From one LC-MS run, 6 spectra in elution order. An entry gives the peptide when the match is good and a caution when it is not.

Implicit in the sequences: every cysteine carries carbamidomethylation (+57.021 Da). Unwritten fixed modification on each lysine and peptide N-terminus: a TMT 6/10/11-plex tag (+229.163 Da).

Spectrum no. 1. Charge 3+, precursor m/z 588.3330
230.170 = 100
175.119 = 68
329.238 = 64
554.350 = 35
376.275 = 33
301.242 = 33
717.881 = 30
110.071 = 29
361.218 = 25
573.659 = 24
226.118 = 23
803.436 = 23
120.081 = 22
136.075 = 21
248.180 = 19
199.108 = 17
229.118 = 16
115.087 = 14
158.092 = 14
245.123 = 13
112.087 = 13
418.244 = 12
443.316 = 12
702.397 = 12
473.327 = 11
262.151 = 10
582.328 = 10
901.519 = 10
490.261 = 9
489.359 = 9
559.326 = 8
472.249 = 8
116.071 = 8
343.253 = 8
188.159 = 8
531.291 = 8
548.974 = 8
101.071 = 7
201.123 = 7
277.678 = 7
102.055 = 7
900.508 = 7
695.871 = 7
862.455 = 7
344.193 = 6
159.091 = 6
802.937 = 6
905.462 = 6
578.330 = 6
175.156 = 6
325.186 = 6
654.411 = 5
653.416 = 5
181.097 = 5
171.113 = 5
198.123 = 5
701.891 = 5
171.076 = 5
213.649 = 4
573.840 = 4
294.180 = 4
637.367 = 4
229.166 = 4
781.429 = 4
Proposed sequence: none found
Observed mass: 1761.977 Da

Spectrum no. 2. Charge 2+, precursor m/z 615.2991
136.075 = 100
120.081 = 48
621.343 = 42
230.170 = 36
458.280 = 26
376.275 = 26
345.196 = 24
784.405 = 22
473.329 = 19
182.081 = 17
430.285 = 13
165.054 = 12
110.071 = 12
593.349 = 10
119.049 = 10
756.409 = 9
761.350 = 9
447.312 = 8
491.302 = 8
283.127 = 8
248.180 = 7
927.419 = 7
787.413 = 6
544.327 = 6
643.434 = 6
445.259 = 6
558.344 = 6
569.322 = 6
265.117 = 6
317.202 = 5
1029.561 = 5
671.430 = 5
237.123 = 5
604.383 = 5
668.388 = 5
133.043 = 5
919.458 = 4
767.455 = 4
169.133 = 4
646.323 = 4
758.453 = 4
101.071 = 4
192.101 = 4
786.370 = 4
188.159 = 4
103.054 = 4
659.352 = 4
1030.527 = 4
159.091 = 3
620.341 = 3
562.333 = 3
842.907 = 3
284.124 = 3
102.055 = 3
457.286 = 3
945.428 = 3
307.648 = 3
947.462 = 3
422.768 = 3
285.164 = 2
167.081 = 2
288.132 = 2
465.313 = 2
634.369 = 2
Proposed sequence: DIYYYTY
Match confidence: 98%
Modifications: only the fixed ones; Intensity explained: 50%; Observed mass: 1228.584 Da; Residues whose order the peaks leave open: none
Interpreted peaks: 136.075 [Imm-Y], 182.081 [y_1], 230.170 [whole tag], 265.117 [y_2-H2O], 283.127 [y_2], 317.202 [a_1], 345.196 [b_1], 430.285 [a_2], 458.280 [b_2], 593.349 [a_3], 621.343 [b_3], 756.409 [a_4], 784.405 [b_4], 947.462 [b_5]

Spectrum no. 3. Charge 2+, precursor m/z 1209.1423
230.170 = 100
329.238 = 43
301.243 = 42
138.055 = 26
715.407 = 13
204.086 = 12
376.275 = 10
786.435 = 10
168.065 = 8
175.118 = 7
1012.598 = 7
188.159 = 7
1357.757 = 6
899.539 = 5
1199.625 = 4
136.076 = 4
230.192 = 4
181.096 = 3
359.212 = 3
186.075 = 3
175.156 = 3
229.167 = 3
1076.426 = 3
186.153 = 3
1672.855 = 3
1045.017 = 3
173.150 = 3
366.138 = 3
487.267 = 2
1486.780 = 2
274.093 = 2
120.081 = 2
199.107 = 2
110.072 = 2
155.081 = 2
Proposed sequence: VPTGCGEQ[+0.9840]TMILLAPTLAASR at M+1
Match confidence: 65%
Next best: VPTGCGEQTMILLAPTLAASR at M+2 - 15%
Observed mass: 2416.270 Da (M+1 peak)
Interpreted peaks (top candidate): 175.118 [y_1], 230.170 [whole tag], 301.243 [a_1], 329.238 [b_1], 715.407 [y_7], 786.435 [y_8], 899.539 [y_9], 1012.598 [y_10], 1199.625 [precursor-H2O^2]

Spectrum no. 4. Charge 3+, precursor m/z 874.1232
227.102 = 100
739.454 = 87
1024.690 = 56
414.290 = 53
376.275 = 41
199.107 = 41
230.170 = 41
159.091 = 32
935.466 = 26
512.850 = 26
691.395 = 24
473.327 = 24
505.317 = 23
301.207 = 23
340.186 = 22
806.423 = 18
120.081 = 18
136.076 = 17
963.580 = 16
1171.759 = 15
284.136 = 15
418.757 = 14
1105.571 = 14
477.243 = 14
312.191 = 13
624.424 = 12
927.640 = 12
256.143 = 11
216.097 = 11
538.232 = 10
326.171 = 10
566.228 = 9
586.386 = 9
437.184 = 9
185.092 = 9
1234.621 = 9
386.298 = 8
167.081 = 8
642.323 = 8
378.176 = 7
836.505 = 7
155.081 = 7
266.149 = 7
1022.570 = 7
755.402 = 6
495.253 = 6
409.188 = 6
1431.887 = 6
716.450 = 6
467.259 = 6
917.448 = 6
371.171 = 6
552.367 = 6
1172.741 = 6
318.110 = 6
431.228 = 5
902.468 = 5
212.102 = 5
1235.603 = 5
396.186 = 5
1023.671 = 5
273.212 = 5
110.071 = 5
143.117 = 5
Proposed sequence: AIPLDPWSQM[+15.9949]EGIEDWEK at M+2
Match confidence: 85%
Modifications: oxidation on M10; Intensity explained: 42%; Observed mass: 2619.348 Da (M+2 peak); Residues whose order the peaks leave open: P3-L4, W7-M10, G12-I13
Interpreted peaks: 159.091 [Imm-W], 230.170 [whole tag], 273.212 [a_1], 301.207 [b_1], 326.171 [int PLD], 371.171 [int PWS], 376.275 [y_1], 386.298 [a_2], 414.290 [b_2], 505.317 [y_2], 624.424 [b_4], 691.395 [y_3], 739.454 [b_5], 806.423 [y_4], 836.505 [b_6], 917.448 [y_5-H2O], 935.466 [y_5], 1105.571 [y_7], 1234.621 [y_8]

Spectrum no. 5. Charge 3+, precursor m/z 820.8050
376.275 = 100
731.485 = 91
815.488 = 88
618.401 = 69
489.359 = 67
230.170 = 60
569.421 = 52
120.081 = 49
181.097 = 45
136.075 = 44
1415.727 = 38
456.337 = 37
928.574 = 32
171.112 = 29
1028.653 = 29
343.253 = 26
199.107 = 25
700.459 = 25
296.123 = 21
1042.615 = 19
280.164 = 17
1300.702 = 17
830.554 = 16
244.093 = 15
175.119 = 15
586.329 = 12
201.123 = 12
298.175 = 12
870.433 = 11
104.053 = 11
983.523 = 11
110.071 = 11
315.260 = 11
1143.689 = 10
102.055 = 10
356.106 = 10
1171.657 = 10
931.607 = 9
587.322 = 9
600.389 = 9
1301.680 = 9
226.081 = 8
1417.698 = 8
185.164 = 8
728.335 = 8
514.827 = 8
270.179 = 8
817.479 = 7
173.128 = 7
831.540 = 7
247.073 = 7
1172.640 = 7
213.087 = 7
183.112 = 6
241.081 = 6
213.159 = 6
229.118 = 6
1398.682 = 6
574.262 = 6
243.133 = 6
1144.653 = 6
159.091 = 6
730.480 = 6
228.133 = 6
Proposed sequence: ILLMDLNEEDP[+15.9949]TVLELK at M+1
Match confidence: 90%
Modifications: oxidation on P11; Intensity explained: 66%; Observed mass: 2459.393 Da (M+1 peak); Residues whose order the peaks leave open: none
Interpreted peaks: 102.055 [Imm-E], 104.053 [Imm-M], 173.128 [int TV-CO], 183.112 [int TV-H2O], 185.164 [int VL-CO], 201.123 [int TV], 213.159 [int VL], 226.081 [int NE-H2O], 228.133 [int LN], 229.118 [int DL], 230.170 [whole tag], 243.133 [int LE], 244.093 [int NE], 247.073 [int MD], 315.260 [a_1], 343.253 [b_1], 376.275 [y_1], 456.337 [b_2], 489.359 [y_2], 569.421 [b_3], 600.389 [y_3-H2O], 618.401 [y_3], 700.459 [b_4], 731.485 [y_4], 815.488 [b_5], 830.554 [y_5], 928.574 [b_6], 931.607 [y_6], 1042.615 [b_7], 1171.657 [b_8], 1300.702 [b_9], 1415.727 [b_10]

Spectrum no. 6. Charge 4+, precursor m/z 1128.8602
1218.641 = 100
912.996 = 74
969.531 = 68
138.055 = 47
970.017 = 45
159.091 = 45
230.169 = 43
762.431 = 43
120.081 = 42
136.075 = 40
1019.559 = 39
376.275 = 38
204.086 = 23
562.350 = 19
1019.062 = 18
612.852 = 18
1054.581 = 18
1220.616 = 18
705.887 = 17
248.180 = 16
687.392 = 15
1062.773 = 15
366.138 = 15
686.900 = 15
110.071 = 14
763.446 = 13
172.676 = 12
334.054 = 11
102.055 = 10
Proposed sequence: KYFPETWIWDLVAVDASGVAEVGVTVPDTITEWK at M+3
Match confidence: 90%
Modifications: only the fixed ones; Intensity explained: 71%; Observed mass: 4511.412 Da (M+3 peak); Residues whose order the peaks leave open: K1-T6, W9-D10, V14-V26, P27-E32
Interpreted peaks: 102.055 [Imm-E], 120.081 [Imm-F], 136.075 [Imm-Y], 159.091 [Imm-W], 230.169 [whole tag], 376.275 [y_1], 562.350 [y_2], 612.852 [b_6^2], 705.887 [b_7^2], 762.431 [b_8^2], 912.996 [b_10^2], 969.531 [b_11^2], 1019.062 [b_12^2], 1019.559 [b_12^2 isotope], 1054.581 [b_13^2], 1218.641 [y_8]

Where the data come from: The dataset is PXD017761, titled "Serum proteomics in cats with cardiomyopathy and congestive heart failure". The sample comes from Felis catus. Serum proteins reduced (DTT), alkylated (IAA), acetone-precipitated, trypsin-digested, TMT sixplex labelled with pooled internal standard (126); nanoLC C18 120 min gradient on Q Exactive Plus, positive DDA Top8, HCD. Sample conditions: material: serum. Proteolytic enzyme: trypsin.